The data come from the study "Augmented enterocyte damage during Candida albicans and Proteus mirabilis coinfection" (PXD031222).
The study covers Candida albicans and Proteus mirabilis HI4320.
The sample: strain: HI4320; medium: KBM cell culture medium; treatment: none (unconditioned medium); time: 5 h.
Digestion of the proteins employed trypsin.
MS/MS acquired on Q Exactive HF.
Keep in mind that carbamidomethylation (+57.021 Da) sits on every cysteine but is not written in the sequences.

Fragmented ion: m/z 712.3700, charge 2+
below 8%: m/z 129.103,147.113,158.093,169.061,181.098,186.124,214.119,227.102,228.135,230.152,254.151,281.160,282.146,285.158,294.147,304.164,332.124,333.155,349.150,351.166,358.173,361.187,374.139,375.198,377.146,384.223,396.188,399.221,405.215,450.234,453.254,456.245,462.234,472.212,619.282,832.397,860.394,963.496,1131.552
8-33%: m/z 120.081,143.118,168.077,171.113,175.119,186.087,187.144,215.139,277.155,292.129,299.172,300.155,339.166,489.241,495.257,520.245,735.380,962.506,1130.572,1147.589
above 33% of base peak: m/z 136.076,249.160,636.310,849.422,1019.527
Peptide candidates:
1) LYQGINVFNAER	almost certain, 99%
PTMs: none; Backbone bonds with an ion: 10 of 11; Source protein: Glycerol-3-phosphate acyltransferase (plsB, B4EYR5); Protein positions: 280-291; Order not fixed by the main ion series: L1-Y2
Fragment ions: y1 = 175.12, y2 = 304.16, y3 = 375.20, y4 = 489.24, y5 = 636.31, y6 = 735.38, y7 = 849.42, y8 = 962.51, y9 = 1019.53, y10 = 1147.59, b2 = 277.16, b3 = 405.22, b4 = 462.23, y1-NH3 = 158.09, y3-NH3 = 358.17, y4-NH3 = 472.21, y5-NH3 = 619.28, y7-NH3 = 832.40, y10-NH3 = 1130.57, a2 = 249.16, internal GI-CO = 143.12, internal GI = 171.11, internal QG = 186.09, internal NV-CO = 186.12, internal NV = 214.12, internal IN = 228.14, internal GIN = 285.16, internal YQ = 292.13, internal QGI = 299.17, internal FNA = 333.16, internal YQG = 349.15, internal NVF = 361.19, internal GINV = 384.22, imm F = 120.08, imm Y = 136.08